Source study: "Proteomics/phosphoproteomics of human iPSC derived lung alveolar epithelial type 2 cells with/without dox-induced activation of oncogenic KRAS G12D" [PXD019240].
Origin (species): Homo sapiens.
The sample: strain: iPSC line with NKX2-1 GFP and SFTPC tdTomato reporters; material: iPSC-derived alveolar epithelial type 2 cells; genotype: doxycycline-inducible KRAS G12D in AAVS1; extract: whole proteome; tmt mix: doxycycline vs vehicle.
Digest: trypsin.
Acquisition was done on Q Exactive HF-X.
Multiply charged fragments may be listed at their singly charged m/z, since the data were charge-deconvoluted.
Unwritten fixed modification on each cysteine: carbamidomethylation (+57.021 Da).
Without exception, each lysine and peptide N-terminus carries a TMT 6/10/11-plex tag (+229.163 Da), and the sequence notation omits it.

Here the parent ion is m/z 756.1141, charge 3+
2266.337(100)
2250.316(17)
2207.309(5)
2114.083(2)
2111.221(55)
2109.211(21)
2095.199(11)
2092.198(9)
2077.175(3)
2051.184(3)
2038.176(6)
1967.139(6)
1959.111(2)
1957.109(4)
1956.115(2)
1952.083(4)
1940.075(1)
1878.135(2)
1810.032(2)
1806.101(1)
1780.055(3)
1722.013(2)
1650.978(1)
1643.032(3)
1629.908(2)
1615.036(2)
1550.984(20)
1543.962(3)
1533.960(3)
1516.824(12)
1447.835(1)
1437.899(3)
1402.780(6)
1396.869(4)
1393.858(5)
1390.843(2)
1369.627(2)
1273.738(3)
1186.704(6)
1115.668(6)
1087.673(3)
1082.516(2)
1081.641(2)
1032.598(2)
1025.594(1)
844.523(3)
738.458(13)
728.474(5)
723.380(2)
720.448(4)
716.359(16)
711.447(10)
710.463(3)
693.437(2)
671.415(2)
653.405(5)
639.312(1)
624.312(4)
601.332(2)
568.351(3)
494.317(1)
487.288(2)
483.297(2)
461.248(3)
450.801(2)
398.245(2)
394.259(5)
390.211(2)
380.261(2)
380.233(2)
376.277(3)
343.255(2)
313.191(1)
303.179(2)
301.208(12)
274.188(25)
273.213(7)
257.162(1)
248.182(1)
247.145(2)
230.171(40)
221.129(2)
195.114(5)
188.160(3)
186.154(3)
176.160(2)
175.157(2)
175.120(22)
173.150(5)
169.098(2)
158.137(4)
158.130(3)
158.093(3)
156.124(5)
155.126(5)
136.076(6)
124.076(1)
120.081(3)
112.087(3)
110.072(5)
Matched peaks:
| m/z | ion |
|---|---|
| 112.087 | R-NH3 immonium |
| 136.076 | Y immonium |
| 158.093 | y1-NH3 |
| 175.120 | y1 |
| 230.171 | intact tag |
| 273.213 | a1 |
| 301.208 | b1 |
| 303.179 | y2 |
| 390.211 | y3 |
| 461.248 | y4 |
| 487.288 | b2 |
| 601.332 | b3 |
| 624.312 | y5 |
| 716.359 | b4 |
| 723.380 | y6 |
| 1186.704 | b6 |
| 1437.899 | y8 |
| 1533.960 | y9-NH3 |
| 1543.962 | b7 |
| 1550.984 | y9 |
| 1615.036 | a8 |
| 1643.032 | b8 |
| 1780.055 | y11 |
| 1806.101 | b9 |
| 2266.337 | parent |
Leading candidate: AWNDIKKVYASQR (prob. 99%)
Molecular formula: C95[13C]12H171N24[15N]3O26 | Intensity explained: 43% | Cleavages seen: 12 of 12 | Protein match: Large ribosomal subunit protein uL4 (RPL4, P36578) | Protein's organism: Homo sapiens | Measured neutral mass: 2265.320 Da